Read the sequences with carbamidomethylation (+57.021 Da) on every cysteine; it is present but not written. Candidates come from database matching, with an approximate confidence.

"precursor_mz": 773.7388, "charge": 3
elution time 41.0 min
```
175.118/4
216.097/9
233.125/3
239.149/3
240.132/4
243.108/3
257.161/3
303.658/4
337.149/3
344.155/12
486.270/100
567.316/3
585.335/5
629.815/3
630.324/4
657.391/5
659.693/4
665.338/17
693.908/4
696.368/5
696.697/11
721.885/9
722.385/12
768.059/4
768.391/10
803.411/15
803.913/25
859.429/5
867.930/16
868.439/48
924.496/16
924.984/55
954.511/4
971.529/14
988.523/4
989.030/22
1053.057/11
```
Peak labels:
175.118	y1
216.097	b2
243.108	internal NQ
257.161	internal QK
344.155	b3
486.270	y9^2
567.316	b5-H2O
585.335	b5
629.815	y12^2
665.338	y13^2
696.368	b6-H2O
721.885	y14^2
722.385	y14^2 isotope
768.059	prec-NH3^3
768.391	prec-NH3^3 isotope
803.411	y15^2
803.913	y15^2 isotope
859.429	b7-H2O
867.930	y16^2
924.496	y17^2
954.511	y9-NH3
971.529	y9
988.523	y18^2
First choice: TNQKLEYLAATDPLTGASNRR
Estimated probability: 0.90
Calculated mass: 2318.1979 Da; Intensity explained: 62%; Bond coverage: 10 of 20; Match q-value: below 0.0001; Observed mass: 2318.195 Da; Order not fixed by the main ion series: T1-N2, A10-D12, P13-R20

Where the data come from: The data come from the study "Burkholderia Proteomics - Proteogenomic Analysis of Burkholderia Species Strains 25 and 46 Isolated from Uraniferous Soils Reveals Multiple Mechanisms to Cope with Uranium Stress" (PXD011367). The sample was prepared from Burkholderia sp. H5.7(2011). The sample: strain: SRS-46; genome: SAMN08567954; material: cells; treatment: uranyl nitrate; dose: 1000 µM uranium; time: 1 day; medium: 4 M medium with 0.04% yeast extract. The peptides come from proteins digested with trypsin. The mass spectrometer used for acquisition was Q Exactive.